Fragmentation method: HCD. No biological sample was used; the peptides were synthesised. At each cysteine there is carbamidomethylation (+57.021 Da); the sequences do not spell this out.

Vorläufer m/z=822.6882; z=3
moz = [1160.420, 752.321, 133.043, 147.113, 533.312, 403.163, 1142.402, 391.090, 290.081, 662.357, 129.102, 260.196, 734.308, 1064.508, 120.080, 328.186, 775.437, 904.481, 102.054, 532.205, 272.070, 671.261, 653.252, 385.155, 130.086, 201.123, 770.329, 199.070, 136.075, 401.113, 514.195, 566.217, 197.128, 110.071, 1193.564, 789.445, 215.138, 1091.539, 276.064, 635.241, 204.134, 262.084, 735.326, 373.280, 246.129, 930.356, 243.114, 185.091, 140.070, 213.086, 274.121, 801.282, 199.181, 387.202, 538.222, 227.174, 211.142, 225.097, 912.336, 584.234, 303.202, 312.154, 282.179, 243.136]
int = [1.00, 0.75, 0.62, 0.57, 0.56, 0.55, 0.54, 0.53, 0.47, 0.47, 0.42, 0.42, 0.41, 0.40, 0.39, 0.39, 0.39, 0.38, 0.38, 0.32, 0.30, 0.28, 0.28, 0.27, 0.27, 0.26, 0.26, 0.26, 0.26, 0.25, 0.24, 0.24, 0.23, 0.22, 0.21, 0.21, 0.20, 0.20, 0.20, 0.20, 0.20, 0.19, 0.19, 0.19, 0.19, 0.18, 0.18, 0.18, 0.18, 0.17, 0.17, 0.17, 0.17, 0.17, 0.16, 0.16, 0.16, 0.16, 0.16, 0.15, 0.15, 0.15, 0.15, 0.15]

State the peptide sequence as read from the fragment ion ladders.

At charge 3+, a precursor m/z of 822.6882 gives a neutral mass of 2465.043 Da.

We read the y series from the C-terminus, starting from water plus a proton (19.018):
y1 147.113: +128.095 = K
y2 260.196: +113.083 = L/I
y3 373.280: +113.084 = L/I
y4 533.312: +160.032 = C(+57.02)
y5 662.357: +129.045 = E
y6 775.437: +113.080 = L/I
y7 904.481: +129.044 = E
y8 1064.508: +160.027 = C(+57.02)
y9 1193.564: +129.056 = E
From the final y ion to the full peptide (MH+): 1272.49 = an unassigned stretch

b-ion series, N-terminus onward, starting at 1.007 (a proton):
b 584.234: +583.227 = an unassigned stretch
b 671.261: +87.027 = S
b 770.329: +99.068 = V
b 930.356: +160.027 = C(+57.02)
b 1160.420: +230.064 = tentatively D + D

The complement of y 1193.564 lies 113.07 from b 1160.420: L/I

That gives {583.227}SVC{230.064}LECELECLLK; these steps do not settle the rest. Any L could be I.

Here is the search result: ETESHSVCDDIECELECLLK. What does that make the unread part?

ETESH weighs 583.224, for the gap of 583.227.
DD weighs 230.054, for the gap of 230.064.
Total: 2465.040 Da calculated, 2465.043 Da from the precursor.

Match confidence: 99%
Identified fragments: 102.054 [a1], 110.071 [imm. H], 129.102 [y1-H2O], 130.086 [y1-NH3], 133.043 [imm. C(cam)], 147.113 [y1], 199.181 [int LL-CO], 213.086 [b2-H2O], 215.138 [int IE-CO], 225.097 [int SH], 227.174 [int LL], 243.136 [int IE], 246.129 [int CL-CO], 260.196 [y2], 262.084 [int EC-CO], 272.070 [int EC-H2O], 274.121 [int CL], 276.064 [int CD], 290.081 [int EC], 373.280 [y3], 385.155 [int IEC-H2O], 391.090 [int CDD], 403.163 [int IEC], 514.195 [b9-H2O²⁺], 532.205 [int IECE], 533.312 [y4], 566.217 [b5-H2O], 584.234 [b5], 653.252 [b6-H2O], 662.357 [y5], 671.261 [b6], 752.321 [b7-H2O], 770.329 [b7], 775.437 [y6], 904.481 [y7], 912.336 [b8-H2O], 930.356 [b8], 1064.508 [y8], 1142.402 [b10-H2O], 1160.420 [b10], 1193.564 [y9]